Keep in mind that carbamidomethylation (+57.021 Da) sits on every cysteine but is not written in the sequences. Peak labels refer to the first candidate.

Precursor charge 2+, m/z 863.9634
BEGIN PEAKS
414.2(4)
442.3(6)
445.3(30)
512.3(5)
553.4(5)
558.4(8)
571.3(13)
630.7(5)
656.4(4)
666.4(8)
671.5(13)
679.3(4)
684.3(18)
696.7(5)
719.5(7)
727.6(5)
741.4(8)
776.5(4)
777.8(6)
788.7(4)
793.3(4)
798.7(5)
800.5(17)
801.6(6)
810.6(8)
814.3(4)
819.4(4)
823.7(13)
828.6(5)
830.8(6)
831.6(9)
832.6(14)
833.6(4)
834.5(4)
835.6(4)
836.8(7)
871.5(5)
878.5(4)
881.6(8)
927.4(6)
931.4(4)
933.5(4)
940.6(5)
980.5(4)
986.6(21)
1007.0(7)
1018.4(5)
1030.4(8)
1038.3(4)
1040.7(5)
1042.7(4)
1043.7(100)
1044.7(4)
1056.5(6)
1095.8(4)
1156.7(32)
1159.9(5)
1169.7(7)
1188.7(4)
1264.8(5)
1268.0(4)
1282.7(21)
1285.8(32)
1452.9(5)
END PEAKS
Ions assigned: -
Assignment: none found
Neutral mass: 1725.912 Da

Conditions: Proteins were digested with trypsin. Low-resolution MS/MS; allow 0.5 m/z on fragment masses.